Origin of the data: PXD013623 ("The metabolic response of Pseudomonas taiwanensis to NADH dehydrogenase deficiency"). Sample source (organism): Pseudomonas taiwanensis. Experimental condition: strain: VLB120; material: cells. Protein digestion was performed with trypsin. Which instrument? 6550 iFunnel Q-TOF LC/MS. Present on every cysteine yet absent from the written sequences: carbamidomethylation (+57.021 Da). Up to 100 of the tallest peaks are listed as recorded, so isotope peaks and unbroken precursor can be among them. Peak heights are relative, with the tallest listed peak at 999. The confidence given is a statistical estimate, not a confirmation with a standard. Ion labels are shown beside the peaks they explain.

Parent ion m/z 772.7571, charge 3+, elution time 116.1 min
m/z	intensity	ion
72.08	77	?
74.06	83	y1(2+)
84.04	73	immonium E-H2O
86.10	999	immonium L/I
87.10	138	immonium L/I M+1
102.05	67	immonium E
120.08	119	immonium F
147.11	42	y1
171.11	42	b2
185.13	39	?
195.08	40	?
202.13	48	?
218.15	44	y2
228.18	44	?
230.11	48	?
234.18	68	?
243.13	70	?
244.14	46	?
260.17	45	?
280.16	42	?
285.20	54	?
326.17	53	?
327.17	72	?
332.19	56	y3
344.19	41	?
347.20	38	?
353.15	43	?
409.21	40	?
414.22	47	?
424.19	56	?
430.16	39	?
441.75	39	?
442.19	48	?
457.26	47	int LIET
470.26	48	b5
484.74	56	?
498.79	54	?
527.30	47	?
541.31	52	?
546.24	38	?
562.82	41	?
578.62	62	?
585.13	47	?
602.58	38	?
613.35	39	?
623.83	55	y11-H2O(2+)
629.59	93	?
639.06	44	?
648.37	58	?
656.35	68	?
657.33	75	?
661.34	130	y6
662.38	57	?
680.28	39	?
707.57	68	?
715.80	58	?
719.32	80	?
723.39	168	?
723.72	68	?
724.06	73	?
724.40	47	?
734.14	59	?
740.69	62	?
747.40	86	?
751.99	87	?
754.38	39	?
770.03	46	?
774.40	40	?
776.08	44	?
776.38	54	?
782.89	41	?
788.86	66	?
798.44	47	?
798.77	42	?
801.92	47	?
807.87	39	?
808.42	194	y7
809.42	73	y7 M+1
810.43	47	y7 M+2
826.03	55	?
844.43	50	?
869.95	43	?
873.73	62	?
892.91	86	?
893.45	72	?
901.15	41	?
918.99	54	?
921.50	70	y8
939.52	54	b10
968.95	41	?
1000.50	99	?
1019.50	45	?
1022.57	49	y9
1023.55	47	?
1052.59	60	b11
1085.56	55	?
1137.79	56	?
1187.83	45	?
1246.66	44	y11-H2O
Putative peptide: GLIEGGADLLLIETIFDTLNAK (0.50); or GLIEGGADLILIETIFDTLNAK (0.50)
Measured neutral mass: 2315.249 Da